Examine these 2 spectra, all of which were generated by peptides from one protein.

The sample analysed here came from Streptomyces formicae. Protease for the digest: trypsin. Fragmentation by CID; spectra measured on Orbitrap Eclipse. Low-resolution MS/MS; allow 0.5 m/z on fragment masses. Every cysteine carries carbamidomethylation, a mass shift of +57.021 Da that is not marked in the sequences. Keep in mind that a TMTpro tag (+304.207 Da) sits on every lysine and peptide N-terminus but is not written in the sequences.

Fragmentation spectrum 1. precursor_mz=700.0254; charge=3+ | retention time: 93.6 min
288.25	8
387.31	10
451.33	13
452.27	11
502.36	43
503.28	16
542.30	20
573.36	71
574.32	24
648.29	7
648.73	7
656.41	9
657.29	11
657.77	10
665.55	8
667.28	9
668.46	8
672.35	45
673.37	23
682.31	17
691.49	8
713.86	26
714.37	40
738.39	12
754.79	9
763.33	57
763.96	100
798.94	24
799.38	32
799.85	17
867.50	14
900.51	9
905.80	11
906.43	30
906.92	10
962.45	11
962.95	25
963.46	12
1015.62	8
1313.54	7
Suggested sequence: FSAGAEDTDDLVADVLR
Estimated probability: 0.99
Interpreted peaks: y5 (573.36); b12++ (763.33); y6 (672.35); y4 (502.36); b13++ (799.38); b15++ (906.43); b11++ (713.86); b16++ (962.95); y5 isotope (574.32); y6 isotope (673.37); b8++ (542.30); y4 isotope (503.28); b6 (867.50); b5 (738.39); b10++ (657.29); y3 (387.31); y8 (900.51); b4 (667.28); y2 (288.25); y9 (1015.62); b10 (1313.54); b10-H2O++ (648.29)

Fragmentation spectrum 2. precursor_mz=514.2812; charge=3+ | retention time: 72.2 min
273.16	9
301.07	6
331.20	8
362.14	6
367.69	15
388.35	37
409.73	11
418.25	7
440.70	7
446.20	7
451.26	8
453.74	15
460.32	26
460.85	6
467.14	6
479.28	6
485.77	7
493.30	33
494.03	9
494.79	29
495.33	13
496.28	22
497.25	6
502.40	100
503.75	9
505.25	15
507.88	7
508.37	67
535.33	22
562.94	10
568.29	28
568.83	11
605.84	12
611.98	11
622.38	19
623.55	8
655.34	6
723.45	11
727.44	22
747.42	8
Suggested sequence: LVDDATSFGGVR
Estimated probability: 0.99
Interpreted peaks: precursor-H2O+++ (508.37); y4 (388.35); b7-H2O++ (494.79); b6++ (460.32); y5 (535.33); y6 (622.38); b9++ (605.84); y7 (723.45); b7++ or y10-H2O++ (503.75); b6-H2O++ (451.26); b4 (747.42); y6 isotope (623.55); y3 (331.20); b1 (418.25)

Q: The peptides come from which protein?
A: Cystathionine gamma-lyase (KY5_4018, A0A291QC05).

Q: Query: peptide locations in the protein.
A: LVDDATSFGGVR (323-334), FSAGAEDTDDLVADVLR (355-371).

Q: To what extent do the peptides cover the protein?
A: Out of 381 residues, 29; that is 8%.